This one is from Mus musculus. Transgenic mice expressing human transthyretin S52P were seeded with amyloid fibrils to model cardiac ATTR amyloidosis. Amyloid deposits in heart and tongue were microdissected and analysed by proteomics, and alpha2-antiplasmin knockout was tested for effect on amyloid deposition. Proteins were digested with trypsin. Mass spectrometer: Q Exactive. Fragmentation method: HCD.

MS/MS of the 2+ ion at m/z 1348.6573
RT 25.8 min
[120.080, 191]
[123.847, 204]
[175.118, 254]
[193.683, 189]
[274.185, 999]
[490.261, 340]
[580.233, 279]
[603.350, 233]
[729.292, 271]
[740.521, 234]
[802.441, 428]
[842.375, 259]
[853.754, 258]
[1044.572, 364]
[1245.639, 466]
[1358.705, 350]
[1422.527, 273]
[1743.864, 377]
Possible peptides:
1. YCGQLQM(+15.99)IQEQISNLEAQITDVR: strong
Share of listed intensity explained: 64% | Bonds covered: 9 of 22 | Measured neutral mass: 2695.300 Da
Peak identities: y1+ 175.12; y2+ 274.19; y4+ 490.26; y5+ 603.35; y7+ 802.44; y9+ 1044.57; y11+ 1245.64; y12+ 1358.71; y15+ 1743.86